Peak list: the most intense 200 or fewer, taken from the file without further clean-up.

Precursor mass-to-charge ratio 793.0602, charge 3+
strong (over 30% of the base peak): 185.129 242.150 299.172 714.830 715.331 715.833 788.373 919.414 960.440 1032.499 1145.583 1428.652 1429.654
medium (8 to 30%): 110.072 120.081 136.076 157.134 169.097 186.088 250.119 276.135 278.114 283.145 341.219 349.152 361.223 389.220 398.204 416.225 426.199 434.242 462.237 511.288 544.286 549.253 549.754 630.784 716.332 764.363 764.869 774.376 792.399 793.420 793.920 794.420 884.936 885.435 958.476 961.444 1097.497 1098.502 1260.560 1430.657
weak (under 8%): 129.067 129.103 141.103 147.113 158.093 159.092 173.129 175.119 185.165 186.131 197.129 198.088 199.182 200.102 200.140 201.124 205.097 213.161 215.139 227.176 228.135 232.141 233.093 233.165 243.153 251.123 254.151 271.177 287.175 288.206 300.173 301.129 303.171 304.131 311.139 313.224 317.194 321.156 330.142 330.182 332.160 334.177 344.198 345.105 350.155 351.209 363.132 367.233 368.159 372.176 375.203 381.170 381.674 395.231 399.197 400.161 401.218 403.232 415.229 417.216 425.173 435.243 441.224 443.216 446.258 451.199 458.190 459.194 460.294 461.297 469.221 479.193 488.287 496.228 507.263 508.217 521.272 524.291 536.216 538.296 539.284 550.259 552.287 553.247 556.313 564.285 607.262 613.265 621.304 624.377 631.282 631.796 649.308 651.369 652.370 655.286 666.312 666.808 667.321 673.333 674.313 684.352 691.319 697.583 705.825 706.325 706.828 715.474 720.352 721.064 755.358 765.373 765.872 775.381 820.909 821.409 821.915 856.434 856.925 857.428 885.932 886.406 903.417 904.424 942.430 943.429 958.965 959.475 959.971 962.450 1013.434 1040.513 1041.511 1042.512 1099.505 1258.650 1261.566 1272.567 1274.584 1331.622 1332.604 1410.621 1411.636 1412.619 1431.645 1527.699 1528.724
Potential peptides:
1. IANYFGALVPAYHGETEQPSGR (high)
Modified residues: none
Elemental formula: C107H157N29O33
Calculated mass: 2376.1499 Da
Error: +3.7 ppm
Backbone bonds with an ion: 19 of 21
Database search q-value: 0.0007
Peptide ends: one end was not made by the enzyme
Peak annotations:
y13^2 714.830
y13 1428.652
y13^2 iso1 715.331
y13 iso1 1429.654
b3 299.172
internal-GAL 242.150
y9 960.440
b2 185.129
y13^2 iso2 715.833
internal-NY-28 250.119
y13 iso2 1430.657
imm. Y 136.076
y10 1097.497
y10^2 549.253
imm. F 120.081
y14^2 764.363
internal-FGA 276.135
a2 157.134
y17^2 884.936
internal-AN 186.088
a4 434.242
y4 416.225
y14^2 iso1 764.869
internal-FGAL 389.220
y9 iso1 961.444
y10 iso1 1098.502
y17^2 iso1 885.435
internal-ANY 349.152
internal-GALV 341.219
imm. H 110.072
internal-NY 278.114
y5 544.286
y10^2 iso1 549.754
y11^2 630.784
y7 774.376
y18^2 958.476
y13^2 iso3 716.332
internal-YF-28 283.145
b4 462.237
internal-PA 169.097
y11 1260.560
y1 175.119
y14^2 iso2 765.373
internal-PAY 332.160
y11^2 iso1 631.282
y17^2 iso2 885.932
internal-PAYH 469.221
y12^2 666.312
internal-FG 205.097
internal-VP 197.129
y4-17 399.197
y13-18^2 705.825
b3 iso1 300.173
y9 iso2 962.450
y10 iso2 1099.505
y7 iso1 775.381
y8 903.417
y13-18^2 iso1 706.325
y9-18 942.430
y11 iso1 1261.566
y16^2 856.434
internal-GAL iso1 243.153
y15^2 iso1 821.409
internal-YF 311.139
internal-NY-28 iso1 251.123
internal-LV-28 185.165
y15^2 820.909
a4 iso1 435.243
internal-YH 301.129
internal-PAYHGE 655.286
y14-18^2 755.358
y13-17 1411.636
y10^2 iso2 550.259
y1-17 158.093
internal-LV 213.161
internal-ANY iso1 350.155
y8 iso1 904.424
y14^2 iso3 765.872
y13-18^2 iso2 706.828
a3 271.177
internal-PA-28 141.103
b2 iso1 186.131
y12^2 iso1 666.808
y9-18 iso1 943.429
internal-GA 129.067
y2 232.141
y15^2 iso2 821.915
internal-YFG 368.159
y6 673.333
y4-17^2 200.102

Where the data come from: enzyme=trypsin. The instrument in this experiment was Q Exactive.